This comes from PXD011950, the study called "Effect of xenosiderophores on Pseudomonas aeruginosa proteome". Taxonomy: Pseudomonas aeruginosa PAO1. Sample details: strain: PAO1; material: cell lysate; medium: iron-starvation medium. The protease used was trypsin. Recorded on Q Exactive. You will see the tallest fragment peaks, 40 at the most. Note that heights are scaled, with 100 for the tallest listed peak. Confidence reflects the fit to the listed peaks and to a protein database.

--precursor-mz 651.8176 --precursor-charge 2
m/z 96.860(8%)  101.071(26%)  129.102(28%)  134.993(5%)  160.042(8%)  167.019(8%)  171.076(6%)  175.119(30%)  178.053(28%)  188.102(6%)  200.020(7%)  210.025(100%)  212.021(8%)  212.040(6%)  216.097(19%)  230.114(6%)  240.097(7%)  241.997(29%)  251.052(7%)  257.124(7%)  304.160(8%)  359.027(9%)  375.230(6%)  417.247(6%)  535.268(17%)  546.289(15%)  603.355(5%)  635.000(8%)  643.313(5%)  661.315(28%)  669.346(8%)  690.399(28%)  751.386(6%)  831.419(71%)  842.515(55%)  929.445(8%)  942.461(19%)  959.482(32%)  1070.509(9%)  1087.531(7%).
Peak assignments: 175.12 y1 | 304.16 y2 | 417.25 y3 | 546.29 y4 | 661.32 y5 | 831.42 y7 | 959.48 y8 | 1087.53 y9 | 216.10 b2 | 942.46 y8-NH3 | 1070.51 y9-NH3 | 535.27 y9-H2O^2 | 188.10 a2 | 643.31 p-NH3^2 | 101.07 imm Q
Peptide call: NTQQGLDEIER
Estimated confidence: 0.99
Other contenders: n/a
Chemical formula: C52H87N17O22; Precursor mass error: -0.4 ppm; Matched intensity: 43%; Backbone bonds with an ion: 8 of 10; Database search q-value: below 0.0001